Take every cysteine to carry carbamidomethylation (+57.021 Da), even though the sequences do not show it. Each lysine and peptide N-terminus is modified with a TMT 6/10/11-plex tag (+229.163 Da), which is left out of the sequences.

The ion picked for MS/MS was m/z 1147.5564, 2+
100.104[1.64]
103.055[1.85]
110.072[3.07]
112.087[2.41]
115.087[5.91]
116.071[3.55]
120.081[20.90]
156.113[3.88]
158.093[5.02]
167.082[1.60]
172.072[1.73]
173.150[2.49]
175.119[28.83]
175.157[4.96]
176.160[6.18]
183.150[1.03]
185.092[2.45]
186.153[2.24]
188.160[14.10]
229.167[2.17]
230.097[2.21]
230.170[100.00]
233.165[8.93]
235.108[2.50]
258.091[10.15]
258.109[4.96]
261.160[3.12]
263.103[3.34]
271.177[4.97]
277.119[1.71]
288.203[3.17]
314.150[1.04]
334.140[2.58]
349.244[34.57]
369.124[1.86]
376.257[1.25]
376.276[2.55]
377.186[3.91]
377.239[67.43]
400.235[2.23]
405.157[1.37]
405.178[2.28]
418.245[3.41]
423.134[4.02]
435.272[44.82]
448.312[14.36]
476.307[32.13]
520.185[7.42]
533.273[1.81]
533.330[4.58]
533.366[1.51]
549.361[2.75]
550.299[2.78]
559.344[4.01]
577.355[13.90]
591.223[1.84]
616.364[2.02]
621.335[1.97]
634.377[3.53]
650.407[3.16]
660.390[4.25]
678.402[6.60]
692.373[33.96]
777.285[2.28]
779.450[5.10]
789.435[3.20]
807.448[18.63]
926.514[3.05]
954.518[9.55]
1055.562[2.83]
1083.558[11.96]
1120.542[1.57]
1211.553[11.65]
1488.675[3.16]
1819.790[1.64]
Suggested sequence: FVTTEFEPCFDAADFIR - confident, 99%
Molecular formula: C103[13C]4H153N22[15N]O31S
Precursor mass error: +2.4 ppm
Matched intensity: 86%
Source protein: Glycine amidinotransferase, mitochondrial (Gatm, Q9D964)
Precursor neutral mass: 2293.098 Da
Identified fragments: 112.087 [Imm-R-NH3], 120.081 [Imm-F], 158.093 [y1-NH3], 175.119 [y1], 230.097 [int PC-CO], 230.170 [cleaved tag], 233.165 [int FI-CO], 235.108 [int FD-CO], 258.091 [int PC], 258.109 [int DAA], 261.160 [int FI], 263.103 [int FD], 271.177 [y2-NH3], 277.119 [int EF], 288.203 [y2], 334.140 [int FDA], 349.244 [a1], 377.239 [b1], 405.157 [int PCF], 405.178 [int FDAA], 418.245 [y3-NH3], 423.134 [int CFD], 435.272 [y3], 448.312 [a2], 476.307 [b2], 520.185 [int PCFD], 533.273 [y4-NH3], 549.361 [a3], 550.299 [y4], 559.344 [b3-H2O], 577.355 [b3], 591.223 [int PCFDA], 621.335 [y5], 650.407 [a4], 660.390 [b4-H2O], 678.402 [b4], 692.373 [y6], 779.450 [a5], 789.435 [b5-H2O], 807.448 [b5], 926.514 [a6], 954.518 [b6], 1055.562 [a7], 1083.558 [b7], 1211.553 [y10]

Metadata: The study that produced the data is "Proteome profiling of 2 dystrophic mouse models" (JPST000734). Species of origin: Mus musculus. The sample: strain: C57BL/6 background; material: tibialis anterior muscle; health: mixed: healthy and Duchenne muscular dystrophy models; multiplexed genotypes: wild type, mdx, mdx52 (3 mice each); fraction: IEF fraction 14. Digestion was done with trypsin. Tandem mass spectra were obtained on Q Exactive by means of HCD fragmentation.